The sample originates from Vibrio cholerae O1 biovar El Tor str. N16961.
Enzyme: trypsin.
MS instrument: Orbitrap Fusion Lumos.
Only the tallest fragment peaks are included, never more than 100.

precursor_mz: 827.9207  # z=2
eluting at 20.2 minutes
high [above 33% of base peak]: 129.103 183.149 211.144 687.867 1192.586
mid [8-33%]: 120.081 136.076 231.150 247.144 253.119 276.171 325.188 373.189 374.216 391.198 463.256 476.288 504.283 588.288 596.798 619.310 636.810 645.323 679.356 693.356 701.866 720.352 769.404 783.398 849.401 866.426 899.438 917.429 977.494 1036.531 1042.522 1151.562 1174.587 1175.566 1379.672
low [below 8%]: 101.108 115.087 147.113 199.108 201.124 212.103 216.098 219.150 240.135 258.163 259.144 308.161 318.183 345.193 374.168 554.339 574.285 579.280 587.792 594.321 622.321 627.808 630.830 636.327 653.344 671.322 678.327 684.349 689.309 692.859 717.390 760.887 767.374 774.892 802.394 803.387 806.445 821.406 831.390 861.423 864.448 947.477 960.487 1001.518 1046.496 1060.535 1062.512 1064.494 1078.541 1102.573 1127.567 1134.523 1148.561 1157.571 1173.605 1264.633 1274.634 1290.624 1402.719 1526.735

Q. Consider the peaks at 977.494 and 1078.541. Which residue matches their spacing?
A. The observed gap, 101.047, agrees with the residue mass of threonine (T), 101.048.

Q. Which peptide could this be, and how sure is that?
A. KFDIDTEKTNPLYA
Estimated probability: 99%

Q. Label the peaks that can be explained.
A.
mz,ion
101.108,a1
120.081,Imm-F
136.076,Imm-Y
183.149,internal PL-CO
211.144,internal PL
212.103,internal NP
216.098,internal TN
253.119,y2
258.163,b2-H2O
259.144,b2-NH3
276.171,b2
325.188,internal NPL
373.189,b3-H2O
374.168,b3-NH3
391.198,b3
463.256,y4
476.288,a4
504.283,b4
587.792,b10-H2O^2+
588.288,b10-NH3^2+
596.798,b10^2+
619.310,b5
636.810,b11-NH3^2+
645.323,b11^2+
692.859,b12-H2O^2+
693.356,b12-NH3^2+
701.866,b12^2+
720.352,b6
783.398,b13^2+
806.445,y7
821.406,a7
831.390,b7-H2O
849.401,b7
977.494,b8
1036.531,y9
1060.535,b9-H2O
1078.541,b9
1134.523,y10-NH3
1151.562,y10
1175.566,b10-NH3
1192.586,b10
1264.633,y11
1379.672,y12
1402.719,b12
1526.735,y13
Probable co-eluting peptide: VFAYATHAVFSGNAAK, 2+, precursor 827.42. Ions: y1 147.113, b2 247.144, b3 318.183, b8 861.423, y10 1001.518, y11 1102.573, y12 1173.605